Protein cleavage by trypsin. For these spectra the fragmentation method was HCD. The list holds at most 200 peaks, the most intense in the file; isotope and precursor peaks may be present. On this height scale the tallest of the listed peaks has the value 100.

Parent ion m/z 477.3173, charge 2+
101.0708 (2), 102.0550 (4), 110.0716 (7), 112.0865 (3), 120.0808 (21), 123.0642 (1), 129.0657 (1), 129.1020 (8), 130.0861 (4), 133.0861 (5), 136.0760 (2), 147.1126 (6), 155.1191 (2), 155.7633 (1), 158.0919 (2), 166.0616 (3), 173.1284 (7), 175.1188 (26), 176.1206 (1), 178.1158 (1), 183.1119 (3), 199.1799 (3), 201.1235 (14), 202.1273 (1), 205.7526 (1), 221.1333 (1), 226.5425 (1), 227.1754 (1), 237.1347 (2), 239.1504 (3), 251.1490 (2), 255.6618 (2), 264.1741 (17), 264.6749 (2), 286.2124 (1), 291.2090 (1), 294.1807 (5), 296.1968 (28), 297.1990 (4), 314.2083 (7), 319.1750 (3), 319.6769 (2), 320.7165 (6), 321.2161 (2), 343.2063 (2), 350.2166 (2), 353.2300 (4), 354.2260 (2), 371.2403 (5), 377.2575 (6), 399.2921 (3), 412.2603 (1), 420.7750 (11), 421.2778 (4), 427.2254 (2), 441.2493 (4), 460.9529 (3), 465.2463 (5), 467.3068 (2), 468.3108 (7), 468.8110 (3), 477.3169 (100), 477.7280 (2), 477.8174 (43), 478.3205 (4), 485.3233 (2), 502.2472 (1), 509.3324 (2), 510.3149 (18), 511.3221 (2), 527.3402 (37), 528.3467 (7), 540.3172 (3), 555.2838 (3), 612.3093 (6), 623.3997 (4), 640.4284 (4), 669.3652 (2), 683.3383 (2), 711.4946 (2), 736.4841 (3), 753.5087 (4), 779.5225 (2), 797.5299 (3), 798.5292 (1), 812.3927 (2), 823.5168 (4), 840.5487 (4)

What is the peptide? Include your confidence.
{"LSLIPVRR": 0.98}

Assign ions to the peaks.
112.0865 (immonium R-NH3), 158.0919 (y1-NH3), 173.1284 (a2), 175.1188 (y1), 176.1206 (y1 isotope), 183.1119 (b2-H2O), 199.1799 (internal LI-CO), 201.1235 (b2), 202.1273 (b2 isotope), 227.1754 (internal LI), 255.6618 (y4-NH3 2+), 264.1741 (y4 2+), 264.6749 (y4 2+ isotope), 286.2124 (a3), 296.1968 (b3-H2O), 297.1990 (b3-H2O isotope), 314.2083 (b3), 320.7165 (y5 2+), 321.2161 (y5 2+ isotope), 353.2300 (internal PVR), 377.2575 (y6 2+), 412.2603 (y7-NH3 2+), 420.7750 (y7 2+), 421.2778 (y7 2+ isotope), 468.3108 (precursor-H2O 2+), 468.8110 (precursor-H2O 2+ isotope), 477.3169 (precursor 2+), 477.8174 (precursor 2+ isotope), 478.3205 (precursor 2+ 2nd isotope), 509.3324 (y4-H2O), 510.3149 (y4-NH3), 511.3221 (y4-NH3 isotope), 527.3402 (y4), 528.3467 (y4 isotope), 623.3997 (y5-NH3), 640.4284 (y5), 736.4841 (y6-NH3), 753.5087 (y6), 779.5225 (b7), 823.5168 (y7-NH3), 840.5487 (y7)

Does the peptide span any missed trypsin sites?
Missed cleavages: 1; C-terminal to R7.

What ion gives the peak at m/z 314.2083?
At m/z 314.2083 the ion is b3, which denotes the first 3 residues (LSL), charge 1+.

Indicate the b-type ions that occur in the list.
b2, b3 and b7.